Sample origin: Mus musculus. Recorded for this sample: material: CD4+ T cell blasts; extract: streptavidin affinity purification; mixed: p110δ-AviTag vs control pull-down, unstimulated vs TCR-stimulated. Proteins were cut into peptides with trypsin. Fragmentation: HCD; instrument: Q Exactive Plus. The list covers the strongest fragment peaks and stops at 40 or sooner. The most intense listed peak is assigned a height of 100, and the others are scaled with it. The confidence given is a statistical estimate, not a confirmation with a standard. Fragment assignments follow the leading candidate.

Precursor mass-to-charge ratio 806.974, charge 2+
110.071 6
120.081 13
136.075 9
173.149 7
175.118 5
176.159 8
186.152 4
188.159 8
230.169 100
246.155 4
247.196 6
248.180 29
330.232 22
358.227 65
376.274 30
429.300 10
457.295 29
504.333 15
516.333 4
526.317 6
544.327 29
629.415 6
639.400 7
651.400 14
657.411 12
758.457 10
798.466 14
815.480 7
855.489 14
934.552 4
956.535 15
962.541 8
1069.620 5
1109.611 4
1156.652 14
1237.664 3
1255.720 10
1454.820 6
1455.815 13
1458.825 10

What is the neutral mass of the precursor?
M = (m/z − 1.00728) × 2 = 1611.933 Da.

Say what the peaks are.
376.27 = y1 +K(+229.16) | 504.33 = y2 +Q | 651.40 = y3 +F | 798.47 = y4 +F | 855.49 = y5 +G | 956.54 = y6 +T | 1069.62 = y7 +I | 1156.65 = y8 +S | 1255.72 = y9 +V | 358.23 = b1 +(+229.16)-Q | 457.30 = b2 +V | 544.33 = b3 +S | 657.41 = b4 +I | 758.46 = b5 +T | 815.48 = b6 +G | 962.54 = b7 +F | 1109.61 = b8 +F | 1237.66 = b9 +Q | 526.32 = b3-H2O | 639.40 = b4-H2O | 330.23 = a1 | 429.30 = a2 | 516.33 = a3 | 629.42 = a4 | 934.55 = a7 | 120.08 = imm(F) | 230.17 = whole tag

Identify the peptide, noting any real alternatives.
(+229.16)-QVSITGFFQK(+229.16), secure, 99%

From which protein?
DNA polymerase delta subunit 3 (Pold3, Q9EQ28), residues 452 to 461.